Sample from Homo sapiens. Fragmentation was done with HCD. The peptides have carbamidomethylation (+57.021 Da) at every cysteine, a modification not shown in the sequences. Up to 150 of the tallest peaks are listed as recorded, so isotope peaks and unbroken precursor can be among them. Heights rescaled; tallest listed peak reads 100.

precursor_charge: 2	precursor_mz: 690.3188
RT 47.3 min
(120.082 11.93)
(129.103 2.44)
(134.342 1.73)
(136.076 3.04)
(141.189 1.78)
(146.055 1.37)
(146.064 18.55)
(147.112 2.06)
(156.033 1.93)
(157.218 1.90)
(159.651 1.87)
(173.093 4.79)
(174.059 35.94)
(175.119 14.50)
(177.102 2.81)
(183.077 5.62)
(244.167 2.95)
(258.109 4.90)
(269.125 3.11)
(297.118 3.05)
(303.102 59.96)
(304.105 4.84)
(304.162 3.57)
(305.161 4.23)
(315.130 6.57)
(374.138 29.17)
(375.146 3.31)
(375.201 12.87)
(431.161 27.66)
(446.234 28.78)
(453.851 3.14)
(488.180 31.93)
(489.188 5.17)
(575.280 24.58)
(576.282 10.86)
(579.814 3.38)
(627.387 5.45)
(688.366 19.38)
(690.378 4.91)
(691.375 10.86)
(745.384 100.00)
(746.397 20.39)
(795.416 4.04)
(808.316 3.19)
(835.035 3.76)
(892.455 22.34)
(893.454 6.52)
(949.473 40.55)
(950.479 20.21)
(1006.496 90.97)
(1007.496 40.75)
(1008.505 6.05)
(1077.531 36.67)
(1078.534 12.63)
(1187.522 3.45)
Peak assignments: 175.119 [y(1) +R], 304.162 [y(2) +E], 375.201 [y(3) +A], 446.234 [y(4) +A], 575.280 [y(5) +E], 688.366 [y(6) +L], 745.384 [y(7) +G], 892.455 [y(8) +F], 949.473 [y(9) +G], 1006.496 [y(10) +G], 1077.531 [y(11) +A], 174.059 [b(1) +[+42.0106]-M], 303.102 [b(2) +E], 374.138 [b(3) +A], 431.161 [b(4) +G], 488.180 [b(5) +G], 146.064 [a(1)], 258.109 [EAG internal], 315.130 [EAGG internal], 120.082 [F immonium], 304.105 [b(2) 13C], 489.188 [b(5) 13C], 576.282 [y(5) 13C], 893.454 [y(8) 13C], 950.479 [y(9) 13C], 1007.496 [y(10) 13C], 1008.505 [y(10) 13C2], 1078.534 [y(11) 13C]
Ranked matches:
1) [+42.0106]-MEAGGFGLEAAER [99%]
Modified residues: acetylation on the N-terminus | Chemical formula: C58H90N16O21S | Monoisotopic mass: 1378.6187 Da | Explained intensity: 87% | Protein match: Ras-related protein Rab-41 (RAB41, Q5JT25) | Protein positions: 11-23